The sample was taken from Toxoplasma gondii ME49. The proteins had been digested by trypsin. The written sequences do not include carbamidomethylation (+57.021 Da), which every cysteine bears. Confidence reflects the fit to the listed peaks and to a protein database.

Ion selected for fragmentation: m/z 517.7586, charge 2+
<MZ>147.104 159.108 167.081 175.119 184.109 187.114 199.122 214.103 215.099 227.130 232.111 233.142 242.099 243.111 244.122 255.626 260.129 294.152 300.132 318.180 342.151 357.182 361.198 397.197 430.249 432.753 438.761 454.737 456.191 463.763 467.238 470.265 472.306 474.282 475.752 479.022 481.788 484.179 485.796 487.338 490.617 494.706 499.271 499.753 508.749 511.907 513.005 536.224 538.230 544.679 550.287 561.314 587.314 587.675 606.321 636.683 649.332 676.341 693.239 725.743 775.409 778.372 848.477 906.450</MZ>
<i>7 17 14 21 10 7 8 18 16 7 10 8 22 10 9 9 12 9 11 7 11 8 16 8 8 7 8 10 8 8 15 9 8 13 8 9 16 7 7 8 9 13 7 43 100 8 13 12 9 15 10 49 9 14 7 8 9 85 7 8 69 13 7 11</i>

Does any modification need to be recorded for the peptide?
Negative.

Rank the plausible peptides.
QMVDSLWR
Probability correct: 0.99
Could also be: -

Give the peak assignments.
175.119 = y1; 232.111 = a2; 342.151 = b3-NH3; 361.198 = y2; 456.191 = b4-H2O; 474.282 = y3; 508.749 = precursor-H2O²⁺; 561.314 = y4; 676.341 = y5; 775.409 = y6; 906.450 = y7